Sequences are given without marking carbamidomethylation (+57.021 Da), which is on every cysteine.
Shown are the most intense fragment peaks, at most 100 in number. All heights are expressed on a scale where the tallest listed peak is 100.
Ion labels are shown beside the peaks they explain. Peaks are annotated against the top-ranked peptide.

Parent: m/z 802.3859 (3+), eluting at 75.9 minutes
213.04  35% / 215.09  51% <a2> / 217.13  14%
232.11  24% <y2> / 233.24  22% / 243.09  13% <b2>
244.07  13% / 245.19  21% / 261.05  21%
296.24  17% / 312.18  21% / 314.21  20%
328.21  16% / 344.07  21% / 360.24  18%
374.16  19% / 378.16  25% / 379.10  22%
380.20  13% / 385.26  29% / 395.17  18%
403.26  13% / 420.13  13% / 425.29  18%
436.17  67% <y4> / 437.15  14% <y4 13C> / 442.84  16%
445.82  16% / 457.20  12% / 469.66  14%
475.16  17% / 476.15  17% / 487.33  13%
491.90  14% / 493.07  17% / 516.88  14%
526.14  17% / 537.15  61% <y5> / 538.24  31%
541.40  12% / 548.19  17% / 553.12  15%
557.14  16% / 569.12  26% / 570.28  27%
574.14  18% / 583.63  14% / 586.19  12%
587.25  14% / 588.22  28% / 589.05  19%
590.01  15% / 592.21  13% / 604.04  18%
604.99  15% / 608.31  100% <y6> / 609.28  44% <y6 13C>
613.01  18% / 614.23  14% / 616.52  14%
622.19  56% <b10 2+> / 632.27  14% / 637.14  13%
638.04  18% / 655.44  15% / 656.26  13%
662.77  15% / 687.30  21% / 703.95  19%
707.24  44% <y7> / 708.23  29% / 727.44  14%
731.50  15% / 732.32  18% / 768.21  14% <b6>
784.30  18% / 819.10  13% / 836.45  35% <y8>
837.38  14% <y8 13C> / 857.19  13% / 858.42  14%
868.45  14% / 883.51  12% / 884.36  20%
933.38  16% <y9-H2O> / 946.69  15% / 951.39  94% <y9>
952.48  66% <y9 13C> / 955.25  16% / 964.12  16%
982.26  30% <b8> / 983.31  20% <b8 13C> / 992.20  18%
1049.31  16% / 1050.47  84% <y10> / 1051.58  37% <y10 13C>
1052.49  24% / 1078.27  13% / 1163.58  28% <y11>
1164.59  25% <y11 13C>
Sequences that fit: {"ELCTTYDVLM[+15.9949]IVDEVATGFGR": "99%"}
Mods: oxidation on M10; Elemental formula: C104H165N25O36S2; Error: +2.8 ppm; Protein match: L-Lysine--8-amino-7-oxononanoate transaminase (bioK, P53555); Location: 239-259; Protein's organism: Bacillus subtilis; Neutral mass: 2404.136 Da; Order not shown by the fragments: E1-L2, C3-Y6, D7-V8, L9-M10, G18-F19, G20-R21

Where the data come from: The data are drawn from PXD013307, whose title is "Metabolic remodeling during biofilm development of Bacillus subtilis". Source organism: Bacillus subtilis subsp. subtilis NCIB 3610 = ATCC 6051 = DSM 10. The sample: strain: NCIB 3610; material: pellicle biofilm cells; time: 28 h. Protein cleavage by trypsin. The data were collected using HCD fragmentation. Fragments were measured at unit resolution, so match them within 0.5 m/z.